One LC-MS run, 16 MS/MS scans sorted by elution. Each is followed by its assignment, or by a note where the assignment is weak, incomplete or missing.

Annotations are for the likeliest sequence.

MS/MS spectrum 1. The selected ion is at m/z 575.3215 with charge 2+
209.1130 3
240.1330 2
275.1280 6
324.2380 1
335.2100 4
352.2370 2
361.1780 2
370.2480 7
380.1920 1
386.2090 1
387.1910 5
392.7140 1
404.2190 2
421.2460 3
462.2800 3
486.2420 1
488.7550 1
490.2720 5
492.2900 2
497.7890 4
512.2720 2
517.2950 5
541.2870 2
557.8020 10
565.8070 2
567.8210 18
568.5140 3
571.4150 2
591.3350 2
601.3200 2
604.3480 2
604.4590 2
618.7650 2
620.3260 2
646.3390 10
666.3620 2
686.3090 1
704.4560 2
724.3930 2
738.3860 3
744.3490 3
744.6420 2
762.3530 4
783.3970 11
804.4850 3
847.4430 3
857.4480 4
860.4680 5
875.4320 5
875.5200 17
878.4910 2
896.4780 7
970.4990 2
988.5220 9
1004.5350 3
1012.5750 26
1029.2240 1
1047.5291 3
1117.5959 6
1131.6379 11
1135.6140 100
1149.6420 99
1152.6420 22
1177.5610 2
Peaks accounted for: 275.1280 (b2+), 497.7890 (y9-H2O++), 744.3490 (b7-H2O+), 762.3530 (b7+), 804.4850 (y7+), 847.4430 (a8+), 875.4320 (b8+), 875.5200 (y8+), 1012.5750 (y9+), 1149.6420 (precursor+)
Leading candidate: HHASISELKK [0.90]
Intensity explained: 35%; Bonds covered: 5 of 9; Residues the ladder does not order: S4-E7

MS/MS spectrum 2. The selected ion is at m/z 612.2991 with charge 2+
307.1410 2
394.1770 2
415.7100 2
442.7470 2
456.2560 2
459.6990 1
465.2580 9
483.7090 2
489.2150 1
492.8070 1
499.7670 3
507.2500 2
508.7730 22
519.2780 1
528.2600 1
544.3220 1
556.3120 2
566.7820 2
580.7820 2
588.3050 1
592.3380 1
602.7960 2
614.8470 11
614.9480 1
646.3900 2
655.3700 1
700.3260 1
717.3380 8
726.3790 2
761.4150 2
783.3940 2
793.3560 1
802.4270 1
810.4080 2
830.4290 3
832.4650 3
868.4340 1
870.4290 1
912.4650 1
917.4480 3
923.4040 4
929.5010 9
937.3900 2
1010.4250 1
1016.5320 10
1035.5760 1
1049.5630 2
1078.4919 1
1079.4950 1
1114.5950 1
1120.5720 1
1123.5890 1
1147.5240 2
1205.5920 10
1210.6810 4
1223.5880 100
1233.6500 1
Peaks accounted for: 307.1410 (y2+), 394.1770 (y3+), 415.7100 (b7++), 507.2500 (y4+), 717.3380 (b6+), 802.4270 (a7+), 830.4290 (b7+), 917.4480 (b8+), 1223.5880 (precursor+)
Leading candidate: RVC[Carbamidomethyl]TAELSC[Carbamidomethyl]K [0.90]
Intensity explained: 47%; Bonds covered: 3 of 9; Residues the ladder does not order: R1-E6, C9-K10

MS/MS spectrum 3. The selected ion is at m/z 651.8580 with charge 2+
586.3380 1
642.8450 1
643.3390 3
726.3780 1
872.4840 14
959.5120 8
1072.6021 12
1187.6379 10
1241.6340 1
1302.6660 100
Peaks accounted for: 586.3380 (y11++), 642.8450 (precursor-H2O++), 643.3390 (precursor-NH3++), 872.4840 (y8+), 959.5120 (y9+), 1072.6021 (y10+)
Leading candidate: MVLSPADKTNVK [0.90]
Intensity explained: 27%; Bonds covered: 4 of 11; Residues the ladder does not order: P5-K12

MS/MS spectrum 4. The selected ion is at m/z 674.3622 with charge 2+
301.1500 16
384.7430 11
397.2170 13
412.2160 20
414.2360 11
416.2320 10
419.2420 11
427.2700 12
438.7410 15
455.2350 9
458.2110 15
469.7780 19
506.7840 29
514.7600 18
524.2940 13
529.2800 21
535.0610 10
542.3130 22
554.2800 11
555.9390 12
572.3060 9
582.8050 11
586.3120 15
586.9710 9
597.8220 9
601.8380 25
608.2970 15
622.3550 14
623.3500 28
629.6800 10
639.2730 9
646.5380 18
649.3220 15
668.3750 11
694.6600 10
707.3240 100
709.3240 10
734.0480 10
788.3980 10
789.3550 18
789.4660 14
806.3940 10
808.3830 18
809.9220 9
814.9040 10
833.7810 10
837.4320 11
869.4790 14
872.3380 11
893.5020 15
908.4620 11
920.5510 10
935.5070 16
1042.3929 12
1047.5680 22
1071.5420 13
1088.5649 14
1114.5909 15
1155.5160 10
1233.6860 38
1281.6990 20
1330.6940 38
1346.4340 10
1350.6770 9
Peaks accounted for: 301.1500 (b3+), 414.2360 (b4+), 524.2940 (y9++), 707.3240 (y6+), 789.3550 (y7-NH3+), 806.3940 (y7+), 869.4790 (b8+), 1047.5680 (y9+), 1114.5909 (b10+), 1233.6860 (y11+)
Leading candidate: NSVIKVPMMNSK [0.99]
Intensity explained: 25%; Bonds covered: 7 of 11; Residues the ladder does not order: S2-V3, P7-M8, M9-N10, S11-K12

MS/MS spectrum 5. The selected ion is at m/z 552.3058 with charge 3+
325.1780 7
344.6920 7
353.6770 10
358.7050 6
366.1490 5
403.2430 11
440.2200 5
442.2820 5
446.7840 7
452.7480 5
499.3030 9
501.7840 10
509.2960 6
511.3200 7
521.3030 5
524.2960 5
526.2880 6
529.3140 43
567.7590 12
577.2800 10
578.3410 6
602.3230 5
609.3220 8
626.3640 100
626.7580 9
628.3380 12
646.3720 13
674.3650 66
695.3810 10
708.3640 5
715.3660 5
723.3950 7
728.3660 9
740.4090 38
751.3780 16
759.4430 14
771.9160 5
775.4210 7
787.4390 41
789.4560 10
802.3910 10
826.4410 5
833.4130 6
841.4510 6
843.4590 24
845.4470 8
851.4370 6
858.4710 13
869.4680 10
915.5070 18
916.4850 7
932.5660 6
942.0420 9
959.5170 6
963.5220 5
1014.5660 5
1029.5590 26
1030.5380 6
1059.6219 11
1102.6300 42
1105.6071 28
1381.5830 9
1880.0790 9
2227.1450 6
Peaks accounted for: 442.2820 (y4+), 529.3140 (y5+), 626.3640 (y6+), 646.3720 (a6+), 674.3650 (b6+), 740.4090 (y7+), 787.4390 (b7+), 851.4370 (y8-NH3+), 915.5070 (b8+), 963.5220 (y9-H2O+), 1029.5590 (b9+)
Leading candidate: ALRDFALQNPSAVPR [0.90]
Intensity explained: 43%; Bonds covered: 6 of 14; Residues the ladder does not order: A1-A6, A12-R15

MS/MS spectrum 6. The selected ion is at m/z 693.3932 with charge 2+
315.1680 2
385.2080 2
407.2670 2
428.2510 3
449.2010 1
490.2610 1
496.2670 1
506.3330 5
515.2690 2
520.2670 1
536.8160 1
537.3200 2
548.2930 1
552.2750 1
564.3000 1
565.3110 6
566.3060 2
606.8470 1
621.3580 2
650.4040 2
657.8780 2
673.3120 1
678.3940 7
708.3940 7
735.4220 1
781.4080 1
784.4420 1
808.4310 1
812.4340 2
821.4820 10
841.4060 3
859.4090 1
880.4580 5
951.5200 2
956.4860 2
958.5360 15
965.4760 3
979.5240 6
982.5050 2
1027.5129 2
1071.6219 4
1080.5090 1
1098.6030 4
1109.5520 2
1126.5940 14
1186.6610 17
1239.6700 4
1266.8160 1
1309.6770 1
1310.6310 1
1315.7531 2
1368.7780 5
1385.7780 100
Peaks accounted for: 315.1680 (b3+), 407.2670 (y3+), 428.2510 (b4+), 449.2010 (internal SDVF), 490.2610 (b9++), 506.3330 (y4+), 548.2930 (b5-NH3+), 565.3110 (b5+), 621.3580 (y5+), 650.4040 (a6+), 657.8780 (y11++), 678.3940 (b6+), 708.3940 (y6+), 821.4820 (y7+), 880.4580 (b8+), 958.5360 (y8+), 979.5240 (b9+), 1071.6219 (y9+), 1098.6030 (a10+), 1109.5520 (b10-NH3+), 1126.5940 (b10+), 1186.6610 (y10+), 1239.6700 (b11+), 1385.7780 (precursor+)
Leading candidate: AKDLHLSDVFLK [0.99]
Intensity explained: 81%; Bonds covered: 11 of 11; Residues the ladder does not order: none

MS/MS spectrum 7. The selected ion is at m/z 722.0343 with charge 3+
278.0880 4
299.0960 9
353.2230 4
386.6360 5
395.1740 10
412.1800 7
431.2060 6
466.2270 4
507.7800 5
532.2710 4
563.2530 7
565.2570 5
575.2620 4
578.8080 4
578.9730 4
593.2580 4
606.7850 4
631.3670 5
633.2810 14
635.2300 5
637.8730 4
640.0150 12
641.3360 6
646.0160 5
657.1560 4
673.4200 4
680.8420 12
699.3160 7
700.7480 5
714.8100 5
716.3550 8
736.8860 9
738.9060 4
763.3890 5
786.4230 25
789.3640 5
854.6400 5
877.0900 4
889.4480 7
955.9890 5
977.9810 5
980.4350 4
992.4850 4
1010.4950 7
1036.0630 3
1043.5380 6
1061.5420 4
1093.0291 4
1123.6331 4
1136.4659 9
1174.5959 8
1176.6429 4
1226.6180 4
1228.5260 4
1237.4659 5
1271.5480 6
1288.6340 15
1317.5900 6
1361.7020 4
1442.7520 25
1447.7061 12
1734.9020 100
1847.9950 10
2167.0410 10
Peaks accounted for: 299.0960 (b3-H2O+), 412.1800 (b4-H2O+), 578.8080 (y10-H2O++), 593.2580 (b5+), 633.2810 (y5+), 716.3550 (precursor-NH3+++), 736.8860 (y13++), 786.4230 (y14++), 1174.5959 (y10+), 1288.6340 (y11+), 1734.9020 (y15+), 1847.9950 (y16+)
Leading candidate: DNSIYVLANLGDKKPC[Carbamidomethyl]NSR [0.90]
Intensity explained: 41%; Bonds covered: 7 of 18; Residues the ladder does not order: D1-S3, L7-A8, L10-K14, P15-R19

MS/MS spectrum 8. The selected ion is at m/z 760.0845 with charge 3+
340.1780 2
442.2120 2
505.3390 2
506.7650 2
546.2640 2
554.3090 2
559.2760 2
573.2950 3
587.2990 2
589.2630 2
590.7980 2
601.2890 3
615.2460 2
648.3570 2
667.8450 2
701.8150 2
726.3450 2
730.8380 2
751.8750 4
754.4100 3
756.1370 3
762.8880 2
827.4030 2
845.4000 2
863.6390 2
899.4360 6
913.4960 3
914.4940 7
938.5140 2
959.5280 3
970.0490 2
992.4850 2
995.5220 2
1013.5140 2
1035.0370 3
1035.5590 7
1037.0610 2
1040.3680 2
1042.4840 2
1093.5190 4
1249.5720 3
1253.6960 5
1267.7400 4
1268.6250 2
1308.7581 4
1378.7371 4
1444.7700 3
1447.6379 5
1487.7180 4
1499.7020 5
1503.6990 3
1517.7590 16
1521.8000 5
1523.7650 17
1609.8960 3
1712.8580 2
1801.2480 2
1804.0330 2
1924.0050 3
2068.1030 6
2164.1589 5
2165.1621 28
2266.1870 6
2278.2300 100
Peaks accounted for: 506.7650 (y9++), 554.3090 (b5+), 754.4100 (precursor-NH3+++), 899.4360 (y8+), 913.4960 (y16++), 970.0490 (y17++), 1253.6960 (y11+), 1609.8960 (y14+), 2068.1030 (y18+), 2165.1621 (y19+)
Leading candidate: LPEITDLKDKLISAQHNQSK [0.90]
Intensity explained: 17%; Bonds covered: 9 of 19; Residues the ladder does not order: L7-D9, K10-L11, S13-K20

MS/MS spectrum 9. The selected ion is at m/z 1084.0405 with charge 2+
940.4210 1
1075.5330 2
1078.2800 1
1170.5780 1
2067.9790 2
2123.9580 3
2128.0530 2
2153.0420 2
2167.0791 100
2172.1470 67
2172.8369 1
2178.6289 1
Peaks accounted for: 1075.5330 (precursor-NH3++), 2167.0791 (precursor+)
Leading candidate: [Gln->pyro-Glu]-QLGLPGPPDVPDHAAYHPFR [0.60]; alternatively other [0.40]

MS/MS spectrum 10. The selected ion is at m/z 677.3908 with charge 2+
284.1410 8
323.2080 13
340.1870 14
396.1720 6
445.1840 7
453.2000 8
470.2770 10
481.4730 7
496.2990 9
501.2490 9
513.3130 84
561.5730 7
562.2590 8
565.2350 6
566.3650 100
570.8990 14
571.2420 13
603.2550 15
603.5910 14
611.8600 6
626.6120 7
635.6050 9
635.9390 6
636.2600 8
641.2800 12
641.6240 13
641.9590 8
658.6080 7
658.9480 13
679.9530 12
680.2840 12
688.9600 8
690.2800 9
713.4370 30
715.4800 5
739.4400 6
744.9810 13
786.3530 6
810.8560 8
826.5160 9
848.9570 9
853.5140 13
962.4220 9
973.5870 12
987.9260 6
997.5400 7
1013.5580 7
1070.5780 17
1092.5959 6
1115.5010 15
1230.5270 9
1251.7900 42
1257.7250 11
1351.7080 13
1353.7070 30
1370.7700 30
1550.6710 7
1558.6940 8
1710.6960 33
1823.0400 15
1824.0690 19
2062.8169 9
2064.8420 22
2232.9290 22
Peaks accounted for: 323.2080 (b4-H2O+), 501.2490 (b5+), 513.3130 (y4+), 1013.5580 (y8+), 1070.5780 (y9+)
Leading candidate: GLLGC[Carbamidomethyl]NIIPLQR [0.90]
Intensity explained: 14%; Bonds covered: 4 of 11; Residues the ladder does not order: G1-L3, N6-I8, P9-R12

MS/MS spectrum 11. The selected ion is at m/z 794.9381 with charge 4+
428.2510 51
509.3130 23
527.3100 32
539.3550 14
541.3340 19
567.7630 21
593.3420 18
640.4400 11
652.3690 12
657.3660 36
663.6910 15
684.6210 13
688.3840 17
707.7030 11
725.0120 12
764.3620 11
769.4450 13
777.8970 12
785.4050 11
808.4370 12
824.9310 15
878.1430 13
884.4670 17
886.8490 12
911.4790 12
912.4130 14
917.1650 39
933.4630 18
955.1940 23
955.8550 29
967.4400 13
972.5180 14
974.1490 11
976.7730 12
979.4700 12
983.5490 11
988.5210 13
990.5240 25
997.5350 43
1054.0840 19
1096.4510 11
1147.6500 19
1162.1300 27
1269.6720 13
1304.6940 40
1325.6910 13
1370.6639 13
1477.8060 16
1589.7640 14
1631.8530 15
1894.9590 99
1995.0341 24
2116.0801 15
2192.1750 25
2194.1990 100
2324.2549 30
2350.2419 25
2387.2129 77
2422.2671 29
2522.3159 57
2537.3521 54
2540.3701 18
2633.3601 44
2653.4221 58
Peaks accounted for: 428.2510 (b4+), 509.3130 (b5-H2O+), 527.3100 (b5+), 657.3660 (y6+), 808.4370 (y21+++), 824.9310 (y14++), 917.1650 (y24+++), 983.5490 (b9+), 988.5210 (y17-H2O++), 997.5350 (y17++), 1054.0840 (y18++), 1304.6940 (y11+), 1325.6910 (y23++), 1631.8530 (y14-NH3+), 1894.9590 (y16+), 2194.1990 (y19+), 2537.3521 (y22+), 2633.3601 (y23-NH3+)
Leading candidate: NTVLVLNTQSLVFVQTDKPMYKPGQTVR [0.90]
Intensity explained: 42%; Bonds covered: 11 of 27; Residues the ladder does not order: N1-L4, T8-Q9, F13-V14, Q15-D17, K18-K22, P23-R28

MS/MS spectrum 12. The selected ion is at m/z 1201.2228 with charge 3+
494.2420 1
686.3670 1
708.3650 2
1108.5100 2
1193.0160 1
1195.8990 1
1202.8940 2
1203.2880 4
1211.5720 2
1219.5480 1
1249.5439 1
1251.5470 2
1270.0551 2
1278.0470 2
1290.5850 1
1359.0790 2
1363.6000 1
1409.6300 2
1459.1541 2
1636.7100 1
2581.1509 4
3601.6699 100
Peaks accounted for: 494.2420 (y4+), 686.3670 (b6+), 708.3650 (y6+), 1193.0160 (y23++), 1290.5850 (b24++), 1636.7100 (b15+), 3601.6699 (precursor+)
Leading candidate: EVTKEVVTSEDGSDC[Carbamidomethyl]PEAM[Oxidation]DLGTLSGIGTLDGFR [0.60]; alternatively other [0.40]

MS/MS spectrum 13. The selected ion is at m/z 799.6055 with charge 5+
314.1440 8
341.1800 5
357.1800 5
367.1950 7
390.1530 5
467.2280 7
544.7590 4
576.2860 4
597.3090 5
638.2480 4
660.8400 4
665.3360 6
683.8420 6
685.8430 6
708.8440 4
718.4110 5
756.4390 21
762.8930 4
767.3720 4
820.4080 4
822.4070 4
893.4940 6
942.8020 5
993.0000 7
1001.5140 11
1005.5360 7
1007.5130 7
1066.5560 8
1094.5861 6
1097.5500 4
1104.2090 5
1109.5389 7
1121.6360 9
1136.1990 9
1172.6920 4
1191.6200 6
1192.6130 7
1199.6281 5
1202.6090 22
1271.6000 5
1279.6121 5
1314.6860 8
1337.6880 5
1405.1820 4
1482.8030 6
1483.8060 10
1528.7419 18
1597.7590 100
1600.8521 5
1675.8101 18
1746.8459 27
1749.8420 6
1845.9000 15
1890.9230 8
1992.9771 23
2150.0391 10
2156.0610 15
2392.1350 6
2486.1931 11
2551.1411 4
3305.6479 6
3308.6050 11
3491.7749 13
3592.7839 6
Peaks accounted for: 390.1530 (internal DHH), 756.4390 (y7+), 893.4940 (y8+), 1001.5140 (b18++), 1202.6090 (y11+), 1279.6121 (y22++), 1528.7419 (y13+), 1675.8101 (y14+), 1746.8459 (y15+), 1845.9000 (y16+), 1992.9771 (y17+), 2156.0610 (y18+)
Leading candidate: TLTSVSVFVDHHLAPSFYFVAFYYHGDHPVANSLR [0.90]
Intensity explained: 31%; Bonds covered: 10 of 34; Residues the ladder does not order: T1-L13, A14-F17, H25-D27, P29-R35

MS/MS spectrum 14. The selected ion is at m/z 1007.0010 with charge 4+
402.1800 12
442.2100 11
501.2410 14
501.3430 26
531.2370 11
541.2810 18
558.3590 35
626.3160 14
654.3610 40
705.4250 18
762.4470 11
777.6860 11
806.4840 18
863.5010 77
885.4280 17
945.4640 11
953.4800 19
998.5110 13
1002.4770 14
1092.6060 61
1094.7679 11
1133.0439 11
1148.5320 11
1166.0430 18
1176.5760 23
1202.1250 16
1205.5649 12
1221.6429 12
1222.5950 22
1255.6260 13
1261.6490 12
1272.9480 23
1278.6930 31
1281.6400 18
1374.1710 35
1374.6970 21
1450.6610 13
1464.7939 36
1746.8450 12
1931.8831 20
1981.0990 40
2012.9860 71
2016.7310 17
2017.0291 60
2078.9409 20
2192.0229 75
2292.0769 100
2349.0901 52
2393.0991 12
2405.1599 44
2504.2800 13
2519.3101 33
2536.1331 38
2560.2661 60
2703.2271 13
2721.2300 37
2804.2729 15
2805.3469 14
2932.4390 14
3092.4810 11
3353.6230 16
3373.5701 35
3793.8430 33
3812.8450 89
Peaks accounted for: 402.1800 (internal TGWG), 442.2100 (internal IPAC[Carbamidomethyl]), 501.3430 (y5+), 541.2810 (b5+), 558.3590 (y6+), 654.3610 (b6+), 705.4250 (y7+), 806.4840 (y8+), 863.5010 (y9+), 1092.6060 (y11+), 1221.6429 (y12+), 1261.6490 (y13-NH3+), 1278.6930 (y13+), 1374.1710 (b24++), 2504.2800 (b22+), 3353.6230 (y31-H2O+), 3812.8450 (y35+)
Leading candidate: VIPAC[Carbamidomethyl]LPSPNYVVADRTEC[Carbamidomethyl]FITGWGETQGTFGAGLLK [0.90]
Intensity explained: 30%; Bonds covered: 12 of 36; Residues the ladder does not order: V1-I2, P3-C5, P7-T22, G23-W24, T27-Q28, A33-K37

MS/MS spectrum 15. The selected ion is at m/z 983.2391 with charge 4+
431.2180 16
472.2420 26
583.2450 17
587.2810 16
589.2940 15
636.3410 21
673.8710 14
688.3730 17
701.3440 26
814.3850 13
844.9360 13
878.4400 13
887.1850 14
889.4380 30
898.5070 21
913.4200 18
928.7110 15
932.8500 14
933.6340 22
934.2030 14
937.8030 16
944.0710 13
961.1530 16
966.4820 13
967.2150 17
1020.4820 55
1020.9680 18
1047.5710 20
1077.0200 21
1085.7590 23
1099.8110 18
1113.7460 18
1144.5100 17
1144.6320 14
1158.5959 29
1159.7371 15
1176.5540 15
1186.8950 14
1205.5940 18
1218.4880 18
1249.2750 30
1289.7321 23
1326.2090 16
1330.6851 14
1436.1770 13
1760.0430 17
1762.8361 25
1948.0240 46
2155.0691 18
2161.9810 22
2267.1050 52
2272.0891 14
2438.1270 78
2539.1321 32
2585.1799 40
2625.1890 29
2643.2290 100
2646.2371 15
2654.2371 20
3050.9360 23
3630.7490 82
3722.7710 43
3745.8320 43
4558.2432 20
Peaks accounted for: 472.2420 (y8++), 636.3410 (b12-NH3++), 688.3730 (b7+), 701.3440 (y6+), 889.4380 (b17++), 898.5070 (b9+), 1020.4820 (y17++), 1077.0200 (y18++), 1158.5959 (b11-NH3+), 1762.8361 (y15+), 2267.1050 (y19+), 2438.1270 (y21+), 2585.1799 (y22+), 2625.1890 (y23-NH3+)
Leading candidate: NAIGGKFPLYNLGFGNNLNYNFLENMALENHGFAR [0.90]
Intensity explained: 30%; Bonds covered: 10 of 34; Residues the ladder does not order: N1-F7, P8-L9, Y10-G13, G15-N16, N19-Y20, N21-A27, L28-E29, N30-R35

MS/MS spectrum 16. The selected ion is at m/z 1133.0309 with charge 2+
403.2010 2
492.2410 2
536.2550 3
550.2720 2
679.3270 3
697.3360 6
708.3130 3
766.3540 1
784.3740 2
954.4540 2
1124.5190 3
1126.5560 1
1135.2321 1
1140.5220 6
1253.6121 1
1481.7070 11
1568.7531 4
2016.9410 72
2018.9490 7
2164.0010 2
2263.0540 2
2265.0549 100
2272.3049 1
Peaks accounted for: 403.2010 (b4+), 492.2410 (y4+), 536.2550 (internal PGFFS), 550.2720 (b5+), 679.3270 (b6-H2O+), 697.3360 (b6+), 708.3130 (y6+), 766.3540 (b7-H2O+), 784.3740 (b7+), 954.4540 (y8+), 1124.5190 (precursor-NH3++), 1140.5220 (y10+), 1253.6121 (y11+), 1481.7070 (y13+), 1568.7531 (y14+), 2016.9410 (y18+), 2164.0010 (y19+), 2265.0549 (precursor+)
Leading candidate: TFPGFFSPMLGEFVSETESR [0.99]
Intensity explained: 95%; Bonds covered: 11 of 19; Residues the ladder does not order: P3-G4, P8-M9, G11-E12, F13-V14, S15-E16, T17-R20

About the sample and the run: Sample species: Homo sapiens. Digestion enzyme: trypsin. Acquired on maXis.